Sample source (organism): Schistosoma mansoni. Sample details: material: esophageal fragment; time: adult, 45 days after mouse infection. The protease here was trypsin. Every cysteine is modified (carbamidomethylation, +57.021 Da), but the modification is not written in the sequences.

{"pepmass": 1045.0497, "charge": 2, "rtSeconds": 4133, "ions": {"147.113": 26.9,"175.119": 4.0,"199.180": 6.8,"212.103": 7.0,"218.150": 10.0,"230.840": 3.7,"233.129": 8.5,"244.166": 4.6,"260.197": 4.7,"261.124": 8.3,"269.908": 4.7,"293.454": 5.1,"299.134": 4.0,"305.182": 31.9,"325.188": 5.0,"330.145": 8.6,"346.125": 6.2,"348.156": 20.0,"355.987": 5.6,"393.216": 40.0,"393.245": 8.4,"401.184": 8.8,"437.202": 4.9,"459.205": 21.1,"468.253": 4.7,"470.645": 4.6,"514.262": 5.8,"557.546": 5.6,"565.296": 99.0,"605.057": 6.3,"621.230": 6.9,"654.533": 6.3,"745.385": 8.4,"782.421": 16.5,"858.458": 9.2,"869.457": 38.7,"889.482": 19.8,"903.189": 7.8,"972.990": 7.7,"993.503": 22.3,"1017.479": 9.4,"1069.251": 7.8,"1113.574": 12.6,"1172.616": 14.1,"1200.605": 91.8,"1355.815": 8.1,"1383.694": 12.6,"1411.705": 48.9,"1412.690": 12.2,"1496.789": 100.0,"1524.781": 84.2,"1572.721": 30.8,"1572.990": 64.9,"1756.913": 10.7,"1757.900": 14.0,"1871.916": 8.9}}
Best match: [Acetyl]-MERPLLSPFSPNLPYSAK (90%)
PTMs: acetylation on the N-terminus
Calculated monoisotopic mass: 2088.0714 Da
Error: +6.4 ppm
Share of listed intensity explained: 65%
Bond coverage: 11 of 17
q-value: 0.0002
Order not fixed by the main ion series: M1-R3, P4-L6, P8-F9, P11-N12
Fragment matches: a(13) (1496.789) | y(5) (565.296) | b(10) (1200.605) | b(13) (1524.781) | b(12) (1411.705) | b(7) (869.457) | y(3) (305.182) | y(1) (147.113) | b(3) (459.205) | internal-PYS (348.156) | y(8) (889.482) | b(6) (782.421) | a(10) (1172.616) | b(9) (1113.574) | y(2) (218.150) | b(16) (1871.916) | internal-PYS-H2O (330.145) | internal-PY-CO (233.129) | internal-PY (261.124) | internal-PN (212.103) | internal-PNL (325.188) | y(4) (468.253) | internal-SPN (299.134)